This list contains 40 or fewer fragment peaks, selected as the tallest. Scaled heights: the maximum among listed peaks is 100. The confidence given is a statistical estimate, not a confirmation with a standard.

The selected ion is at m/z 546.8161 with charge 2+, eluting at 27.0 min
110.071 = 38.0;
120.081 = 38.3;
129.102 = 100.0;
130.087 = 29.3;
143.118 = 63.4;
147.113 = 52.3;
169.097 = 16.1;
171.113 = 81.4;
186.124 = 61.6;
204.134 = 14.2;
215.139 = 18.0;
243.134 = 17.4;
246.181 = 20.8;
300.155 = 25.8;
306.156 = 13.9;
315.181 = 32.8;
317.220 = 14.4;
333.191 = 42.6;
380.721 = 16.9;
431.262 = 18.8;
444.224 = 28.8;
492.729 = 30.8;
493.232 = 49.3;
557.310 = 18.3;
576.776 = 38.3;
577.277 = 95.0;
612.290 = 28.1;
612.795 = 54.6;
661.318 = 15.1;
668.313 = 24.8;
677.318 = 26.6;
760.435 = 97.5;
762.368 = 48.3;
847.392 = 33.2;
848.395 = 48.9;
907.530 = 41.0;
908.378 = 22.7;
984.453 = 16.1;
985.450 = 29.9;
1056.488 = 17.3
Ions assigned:
y1 +K 147.113
y2 +G 204.134
y3 +I 317.220
y7 760.435
y7^2 380.721
b2 +GK 186.124
b3 +F 333.191
y1-H2O 129.102
y1-NH3 130.087
b2-NH3 169.097
b3-H2O 315.181
PFQA internal 444.224
PFQAI internal 557.310
imm(F) 120.081
Peptide call: GKFPFQAIGK (0.99)
Formula: C53H81N13O12 | Intensity explained: 38% | Backbone bonds with an ion: 5 of 9 | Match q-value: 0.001 | Species: Akkermansia muciniphila | Observed mass: 1091.618 Da | Cleavage: one end was not made by the enzyme | Order not fixed by the main ion series: G1-K2, P4-A7

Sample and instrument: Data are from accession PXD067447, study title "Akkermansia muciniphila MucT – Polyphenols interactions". Sample species: Akkermansia muciniphila ATCC BAA-835. Digestion enzyme: trypsin. How were the spectra acquired? On Orbitrap Exploris 480, using HCD.